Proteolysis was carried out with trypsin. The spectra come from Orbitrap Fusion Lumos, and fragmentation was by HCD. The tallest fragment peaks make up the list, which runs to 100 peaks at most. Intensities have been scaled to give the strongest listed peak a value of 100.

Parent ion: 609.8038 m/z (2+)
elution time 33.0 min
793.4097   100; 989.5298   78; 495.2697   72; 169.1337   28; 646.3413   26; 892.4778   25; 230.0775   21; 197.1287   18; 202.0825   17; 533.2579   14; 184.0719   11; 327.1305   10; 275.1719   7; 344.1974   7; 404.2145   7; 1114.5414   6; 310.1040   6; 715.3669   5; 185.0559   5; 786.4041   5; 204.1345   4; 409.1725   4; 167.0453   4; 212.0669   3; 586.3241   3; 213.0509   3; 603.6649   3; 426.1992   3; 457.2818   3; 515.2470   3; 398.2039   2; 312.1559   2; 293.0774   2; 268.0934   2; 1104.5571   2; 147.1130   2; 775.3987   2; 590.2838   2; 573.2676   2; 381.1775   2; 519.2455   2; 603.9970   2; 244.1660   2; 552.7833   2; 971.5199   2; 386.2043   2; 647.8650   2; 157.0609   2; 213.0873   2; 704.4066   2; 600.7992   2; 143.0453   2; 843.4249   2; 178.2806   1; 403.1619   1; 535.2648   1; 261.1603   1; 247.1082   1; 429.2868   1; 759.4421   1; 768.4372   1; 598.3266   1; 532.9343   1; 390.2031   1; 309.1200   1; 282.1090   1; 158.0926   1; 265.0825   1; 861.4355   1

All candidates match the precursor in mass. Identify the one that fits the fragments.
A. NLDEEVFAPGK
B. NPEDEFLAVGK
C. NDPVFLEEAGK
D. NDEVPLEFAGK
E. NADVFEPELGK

C, which is NDPVFLEEAGK. Matched b and y ions by option: 4 for A, 5 for B, 16 for C, 8 for D and 4 for E.

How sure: near certain
What each peak is: 147.1130 [y1], 169.1337 [PV-CO internal], 197.1287 [PV internal], 202.0825 [a2], 204.1345 [y2], 212.0669 [b2-H2O], 213.0509 [b2-NH3], 213.0873 [DP internal], 230.0775 [b2], 261.1603 [FL internal], 275.1719 [y3], 309.1200 [b3-H2O], 310.1040 [b3-NH3], 312.1559 [DPV internal], 327.1305 [b3], 344.1974 [PVF internal], 386.2043 [y4-H2O], 390.2031 [FLE internal], 398.2039 [a4], 404.2145 [y4], 409.1725 [b4-NH3], 426.1992 [b4], 457.2818 [PVFL internal], 495.2697 [y9^2], 515.2470 [y5-H2O], 519.2455 [FLEE internal], 533.2579 [y5], 552.7833 [y10^2], 573.2676 [b5], 586.3241 [PVFLE internal], 600.7992 [parent-H2O^2], 646.3413 [y6], 715.3669 [PVFLEE internal], 775.3987 [y7-H2O], 793.4097 [y7], 892.4778 [y8], 971.5199 [y9-H2O], 989.5298 [y9], 1104.5571 [y10]